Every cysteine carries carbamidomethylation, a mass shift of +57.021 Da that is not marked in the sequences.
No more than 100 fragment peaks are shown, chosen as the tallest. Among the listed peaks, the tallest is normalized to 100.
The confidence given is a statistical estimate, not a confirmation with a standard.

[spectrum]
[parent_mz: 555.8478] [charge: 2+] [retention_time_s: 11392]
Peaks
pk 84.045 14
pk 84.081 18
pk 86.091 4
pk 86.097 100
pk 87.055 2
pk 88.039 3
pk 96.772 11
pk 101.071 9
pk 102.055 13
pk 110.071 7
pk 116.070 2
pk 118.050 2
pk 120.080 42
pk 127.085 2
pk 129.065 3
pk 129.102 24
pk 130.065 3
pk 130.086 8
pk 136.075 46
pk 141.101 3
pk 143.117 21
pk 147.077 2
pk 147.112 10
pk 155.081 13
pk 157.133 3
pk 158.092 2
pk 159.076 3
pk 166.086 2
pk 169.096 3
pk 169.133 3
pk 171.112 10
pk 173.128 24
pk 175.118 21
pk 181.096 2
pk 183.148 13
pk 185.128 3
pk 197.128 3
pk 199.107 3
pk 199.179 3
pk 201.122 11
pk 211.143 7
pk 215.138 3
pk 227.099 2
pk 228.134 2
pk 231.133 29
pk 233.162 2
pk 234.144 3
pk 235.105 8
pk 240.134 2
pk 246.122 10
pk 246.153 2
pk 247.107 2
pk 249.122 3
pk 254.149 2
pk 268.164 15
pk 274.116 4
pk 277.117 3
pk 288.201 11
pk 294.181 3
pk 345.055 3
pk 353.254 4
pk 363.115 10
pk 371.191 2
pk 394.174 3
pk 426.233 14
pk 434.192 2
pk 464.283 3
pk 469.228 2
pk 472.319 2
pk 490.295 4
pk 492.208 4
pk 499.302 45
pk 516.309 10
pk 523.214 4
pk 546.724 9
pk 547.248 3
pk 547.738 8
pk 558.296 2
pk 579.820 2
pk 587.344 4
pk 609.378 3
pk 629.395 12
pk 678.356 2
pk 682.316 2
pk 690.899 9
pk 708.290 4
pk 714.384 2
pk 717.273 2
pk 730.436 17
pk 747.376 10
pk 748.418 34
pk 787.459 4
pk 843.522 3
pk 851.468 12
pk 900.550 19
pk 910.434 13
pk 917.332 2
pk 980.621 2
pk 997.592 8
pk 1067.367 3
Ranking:
  LPGLTIVELR 99%
PTMs: none; Chemical formula: C51H91N13O14; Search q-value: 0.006; Observed mass: 1109.681 Da; Order taken from the database: V7-E8
Peak assignments: 86.10 [imm. L/I], 499.30 [y9^2], 175.12 [y1], 900.55 [y8], 730.44 [y6], 268.16 [b3], 84.05 [imm. E-H2O], 183.15 [a2], 102.06 [imm. E], 629.40 [y5], 288.20 [y2], 516.31 [y4], 997.59 [y9], 211.14 [b2], 490.30 [y9-H2O^2], 843.52 [y7], 464.28 [b5-H2O], 158.09 [y1-NH3]

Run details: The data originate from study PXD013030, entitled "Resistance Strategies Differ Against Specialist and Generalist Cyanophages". Sample conditions: organism: Synechococcus; treatment: cyanophage infection. Proteins were digested with trypsin. Note that the data were acquired on Q Exactive with HCD fragmentation.